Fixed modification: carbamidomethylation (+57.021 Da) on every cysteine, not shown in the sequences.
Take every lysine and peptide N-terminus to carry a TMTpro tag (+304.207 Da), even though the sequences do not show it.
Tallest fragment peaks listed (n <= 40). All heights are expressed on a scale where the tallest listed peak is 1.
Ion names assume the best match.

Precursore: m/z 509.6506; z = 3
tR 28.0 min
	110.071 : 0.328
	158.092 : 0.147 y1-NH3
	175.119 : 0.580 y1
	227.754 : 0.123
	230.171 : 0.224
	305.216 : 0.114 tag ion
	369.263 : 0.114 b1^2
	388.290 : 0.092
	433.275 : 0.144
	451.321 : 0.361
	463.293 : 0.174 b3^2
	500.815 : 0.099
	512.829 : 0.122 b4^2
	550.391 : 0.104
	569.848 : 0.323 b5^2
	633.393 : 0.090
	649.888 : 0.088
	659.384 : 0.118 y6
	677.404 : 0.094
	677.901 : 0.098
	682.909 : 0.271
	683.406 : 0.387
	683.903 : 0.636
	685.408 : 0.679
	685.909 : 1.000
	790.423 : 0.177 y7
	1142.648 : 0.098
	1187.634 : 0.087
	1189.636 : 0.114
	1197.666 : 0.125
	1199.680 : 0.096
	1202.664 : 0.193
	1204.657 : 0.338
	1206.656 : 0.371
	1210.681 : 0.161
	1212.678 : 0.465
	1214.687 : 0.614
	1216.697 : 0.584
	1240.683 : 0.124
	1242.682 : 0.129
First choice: KMGVNLTR (confidence 99%)
Calculated monoisotopic mass: 1525.9260 Da | Cleavages seen: 6 of 7 | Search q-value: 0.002 | Protein's organism: Homo sapiens | Neutral mass: 1525.930 Da | Order not shown by the fragments: L6-T7

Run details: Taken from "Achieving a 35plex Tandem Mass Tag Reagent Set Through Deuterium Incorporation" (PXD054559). Organism(s): Homo sapiens. Conditions of this sample: material: cells. Digest: trypsin. Fragmentation used: HCD.